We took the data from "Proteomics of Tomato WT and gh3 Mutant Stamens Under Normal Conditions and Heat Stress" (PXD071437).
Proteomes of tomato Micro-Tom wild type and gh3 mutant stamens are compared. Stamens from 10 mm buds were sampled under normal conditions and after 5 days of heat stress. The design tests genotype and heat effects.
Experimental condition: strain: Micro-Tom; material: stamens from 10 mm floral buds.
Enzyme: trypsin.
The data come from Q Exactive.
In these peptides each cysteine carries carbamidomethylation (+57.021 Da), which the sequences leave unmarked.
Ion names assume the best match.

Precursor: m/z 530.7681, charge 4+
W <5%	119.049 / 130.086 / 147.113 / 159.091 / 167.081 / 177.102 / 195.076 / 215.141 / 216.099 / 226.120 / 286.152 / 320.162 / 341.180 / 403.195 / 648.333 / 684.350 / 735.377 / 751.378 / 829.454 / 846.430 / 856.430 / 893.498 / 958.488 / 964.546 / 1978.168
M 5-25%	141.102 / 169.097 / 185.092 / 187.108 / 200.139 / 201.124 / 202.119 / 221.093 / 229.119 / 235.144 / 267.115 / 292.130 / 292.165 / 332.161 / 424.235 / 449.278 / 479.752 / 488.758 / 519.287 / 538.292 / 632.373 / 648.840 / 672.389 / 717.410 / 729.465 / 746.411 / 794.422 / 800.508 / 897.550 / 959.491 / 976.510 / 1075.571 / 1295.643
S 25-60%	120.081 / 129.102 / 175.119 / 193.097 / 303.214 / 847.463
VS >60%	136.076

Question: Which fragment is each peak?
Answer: 120.08 is immonium F, 136.08 is immonium Y, 167.08 is PS-H2O internal, 175.12 is y(1), 185.09 is PS internal, 193.10 is GY-CO internal, 201.12 is VE-CO internal, 215.14 is LT internal, 216.10 is TN internal, 221.09 is GY internal, 229.12 is VE internal, 267.12 is a(2), 292.13 is AGY internal, 292.17 is YK internal, 303.21 is y(2), 320.16 is GYV internal, 332.16 is PSF internal, 403.20 is PSFA internal, 424.24 is y(7)²⁺, 479.75 is y(8)-H2O²⁺, 488.76 is y(8)²⁺, 519.29 is y(4), 538.29 is y(9)²⁺, 632.37 is y(5), 648.33 is y(11)²⁺, 746.41 is y(6), 829.45 is y(7)-H2O, 847.46 is y(7), 958.49 is y(8)-H2O, 959.49 is y(8)-NH3, 976.51 is y(8), 1075.57 is y(9), 1295.64 is y(11)

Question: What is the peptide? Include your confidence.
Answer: MYKPSFAGYVETNLTDKR, 0.99

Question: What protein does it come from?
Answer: Beta-fructofuranosidase (A0A3Q7IMP2), residues 1045 to 1062.